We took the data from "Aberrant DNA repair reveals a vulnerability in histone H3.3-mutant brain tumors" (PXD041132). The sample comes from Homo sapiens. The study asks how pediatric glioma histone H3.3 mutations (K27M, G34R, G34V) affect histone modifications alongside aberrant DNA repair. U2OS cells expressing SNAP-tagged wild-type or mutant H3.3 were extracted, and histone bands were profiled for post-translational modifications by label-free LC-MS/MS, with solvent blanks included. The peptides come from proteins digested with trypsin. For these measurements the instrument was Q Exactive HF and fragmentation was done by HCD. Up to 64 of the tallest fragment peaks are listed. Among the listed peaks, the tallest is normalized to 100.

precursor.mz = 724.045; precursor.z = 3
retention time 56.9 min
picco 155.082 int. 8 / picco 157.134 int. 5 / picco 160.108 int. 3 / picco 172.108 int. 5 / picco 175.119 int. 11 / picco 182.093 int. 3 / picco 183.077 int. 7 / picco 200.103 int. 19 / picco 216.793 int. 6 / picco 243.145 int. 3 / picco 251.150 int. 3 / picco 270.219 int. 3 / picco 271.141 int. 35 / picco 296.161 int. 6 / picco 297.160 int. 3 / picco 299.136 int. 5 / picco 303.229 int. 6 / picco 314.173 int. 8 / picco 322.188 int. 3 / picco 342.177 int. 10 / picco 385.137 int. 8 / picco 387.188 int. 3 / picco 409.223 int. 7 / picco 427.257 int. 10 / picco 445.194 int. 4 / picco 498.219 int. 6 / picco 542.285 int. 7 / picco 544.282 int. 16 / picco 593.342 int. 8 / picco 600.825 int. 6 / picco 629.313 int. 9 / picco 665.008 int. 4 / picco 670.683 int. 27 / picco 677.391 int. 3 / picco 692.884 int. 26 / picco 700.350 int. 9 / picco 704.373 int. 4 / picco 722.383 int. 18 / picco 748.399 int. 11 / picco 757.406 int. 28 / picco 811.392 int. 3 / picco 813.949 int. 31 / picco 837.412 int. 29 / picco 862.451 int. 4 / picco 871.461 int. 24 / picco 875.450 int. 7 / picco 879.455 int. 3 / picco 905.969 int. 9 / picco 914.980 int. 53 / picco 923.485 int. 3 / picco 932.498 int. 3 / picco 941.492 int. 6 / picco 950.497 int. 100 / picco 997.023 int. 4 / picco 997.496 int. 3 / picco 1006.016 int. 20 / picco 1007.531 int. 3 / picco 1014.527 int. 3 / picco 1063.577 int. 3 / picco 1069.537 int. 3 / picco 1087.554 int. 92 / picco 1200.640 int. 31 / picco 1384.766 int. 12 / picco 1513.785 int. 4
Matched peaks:
* 172.108 = AQ-CO internal
* 175.119 = y1
* 200.103 = AQ internal
* 243.145 = a3
* 251.150 = IH internal
* 271.141 = b3
* 296.161 = EK[Propionyl]-H2O internal
* 314.173 = EK[Propionyl] internal
* 322.188 = y2
* 342.177 = b4
* 387.188 = ASDL internal
* 409.223 = y3
* 427.257 = LEK[Propionyl] internal
* 445.194 = SDLE internal
* 542.285 = b10(2+)
* 544.282 = y8(2+)
* 593.342 = y4
* 600.825 = y9(2+)
* 692.884 = y10(2+)
* 704.373 = y5-H2O
* 722.383 = y5
* 748.399 = y11-H2O(2+)
* 757.406 = y11(2+)
* 813.949 = y12(2+)
* 837.412 = y6
* 862.451 = y13-H2O(2+)
* 871.461 = y13(2+)
* 905.969 = y14-H2O(2+)
* 914.980 = y14(2+)
* 941.492 = y15-H2O(2+)
* 950.497 = y7
* 1006.016 = y16-NH3(2+)
* 1014.527 = y16(2+)
* 1069.537 = y8-H2O
* 1087.554 = y8
* 1200.640 = y9
* 1384.766 = y10
Suggested sequence: AAQASDLEK[Propionyl]IHLDEK[Propionyl]SFR
Confidence: high, 90%
Alternative assignments: none close
PTMs: propionylation on K9 and propionylation on K15
Chemical formula: C95H152N26O32
Theoretical neutral mass: 2169.1066 Da
Share of listed intensity explained: 81%
Backbone bonds with an ion: 16 of 17
From protein: Transaldolase (TALDO1, P37837)
Species: Homo sapiens
Order not shown by the fragments: none